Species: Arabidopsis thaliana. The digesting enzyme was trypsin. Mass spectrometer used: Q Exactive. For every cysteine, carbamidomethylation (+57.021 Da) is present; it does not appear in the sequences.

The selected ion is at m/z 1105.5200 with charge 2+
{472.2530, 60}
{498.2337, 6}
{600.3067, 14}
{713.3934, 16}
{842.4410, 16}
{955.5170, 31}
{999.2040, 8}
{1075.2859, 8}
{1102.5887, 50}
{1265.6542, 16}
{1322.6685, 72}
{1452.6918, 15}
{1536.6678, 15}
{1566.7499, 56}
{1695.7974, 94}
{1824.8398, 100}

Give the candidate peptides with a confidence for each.
ASNLEEDEGYFLELQPAER (confidence 99%)

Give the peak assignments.
472.2530 y4; 600.3067 y5; 713.3934 y6; 842.4410 y7; 955.5170 y8; 1102.5887 y9; 1265.6542 y10; 1322.6685 y11; 1566.7499 y13; 1695.7974 y14; 1824.8398 y15

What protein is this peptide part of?
Alternative NAD(P)H-ubiquinone oxidoreductase C1, chloroplastic/mitochondrial (NDC1, Q8GXR9), residues 318 to 336; the same sequence is also encoded elsewhere (other genes: 1).